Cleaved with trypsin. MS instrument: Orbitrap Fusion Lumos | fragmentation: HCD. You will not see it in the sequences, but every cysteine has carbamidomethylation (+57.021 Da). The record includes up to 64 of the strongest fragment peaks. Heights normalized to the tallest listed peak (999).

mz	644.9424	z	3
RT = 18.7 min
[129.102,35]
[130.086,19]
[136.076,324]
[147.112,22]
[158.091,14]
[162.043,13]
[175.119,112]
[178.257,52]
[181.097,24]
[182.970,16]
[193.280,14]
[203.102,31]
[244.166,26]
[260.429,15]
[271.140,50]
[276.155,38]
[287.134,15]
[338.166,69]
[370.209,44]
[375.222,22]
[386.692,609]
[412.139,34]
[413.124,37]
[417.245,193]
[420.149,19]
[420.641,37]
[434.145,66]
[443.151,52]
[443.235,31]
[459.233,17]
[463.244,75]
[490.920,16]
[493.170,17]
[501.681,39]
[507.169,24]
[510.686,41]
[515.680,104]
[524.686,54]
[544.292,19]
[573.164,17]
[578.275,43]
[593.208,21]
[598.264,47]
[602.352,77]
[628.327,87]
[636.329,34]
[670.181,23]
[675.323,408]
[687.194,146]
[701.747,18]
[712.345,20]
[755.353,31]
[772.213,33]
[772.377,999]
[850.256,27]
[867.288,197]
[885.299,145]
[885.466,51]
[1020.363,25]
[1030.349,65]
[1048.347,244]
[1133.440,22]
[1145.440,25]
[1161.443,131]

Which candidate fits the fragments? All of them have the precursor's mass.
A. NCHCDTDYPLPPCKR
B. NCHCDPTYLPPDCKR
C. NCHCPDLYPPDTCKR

B

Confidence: 99%
Marked peaks:
ion	m/z
y(1)+	175.119
y(3)+	463.244
y(4)+	578.275
y(5)+	675.323
y(5)++	338.166
y(6)+	772.377
y(6)++	386.692
y(7)+	885.466
y(7)++	443.235
b(3)+	412.139
b(5)+	687.194
b(7)+	885.299
b(7)++	443.151
b(8)+	1048.347
b(8)++	524.686
b(9)+	1161.443
y(1)-NH3+	158.091
y(6)-NH3+	755.353
b(7)-H2O+	867.288
b(7)-H2O++	434.145
b(8)-H2O+	1030.349
b(8)-H2O++	515.680
a(8)+	1020.363
HCD internal	413.124
PPDCK internal	598.264
immonium Y	136.076